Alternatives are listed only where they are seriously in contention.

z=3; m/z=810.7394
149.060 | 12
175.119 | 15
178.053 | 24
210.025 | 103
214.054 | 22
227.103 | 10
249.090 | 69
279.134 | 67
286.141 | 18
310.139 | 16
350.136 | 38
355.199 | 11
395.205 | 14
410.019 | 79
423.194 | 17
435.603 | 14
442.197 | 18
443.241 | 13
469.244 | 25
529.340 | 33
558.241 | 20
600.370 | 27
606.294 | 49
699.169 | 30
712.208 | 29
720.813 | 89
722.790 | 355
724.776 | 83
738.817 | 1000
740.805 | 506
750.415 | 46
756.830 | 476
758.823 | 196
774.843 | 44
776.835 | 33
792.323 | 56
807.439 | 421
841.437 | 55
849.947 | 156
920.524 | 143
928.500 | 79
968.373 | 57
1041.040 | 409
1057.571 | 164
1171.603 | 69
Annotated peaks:
  175.12 y1
  249.09 b2
  286.14 b3-CH4SO
  350.14 b3
  750.42 y6
  807.44 y7
  841.44 y16-NH3++
  849.95 y16++
  920.52 y8
  1041.04 y20++
  1057.57 y9
  1171.60 y10
Leading candidate: TM(ox)TPEGVGGIAQTNHLGPYTLTR, probability 90%
Modified residues: oxidation on M2; Formula: C104H168N30O35S; Matched intensity: 31%; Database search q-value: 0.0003; Protein match: Uncharacterized protein (CHLRE_16g685400v5, A8ISA5); Taxon: Chlamydomonas reinhardtii; Residues whose order the peaks leave open: T1-M2, P4-V7, G8-T13, P18-T22

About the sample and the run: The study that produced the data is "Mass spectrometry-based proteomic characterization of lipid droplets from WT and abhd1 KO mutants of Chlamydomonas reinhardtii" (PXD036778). Sample: Chlamydomonas reinhardtii. Sample details: material: isolated lipid droplets; treatment: nitrogen starvation; genotype: abhd1-1 knockout. The proteins were cleaved with trypsin. Instrument = Q Exactive HF.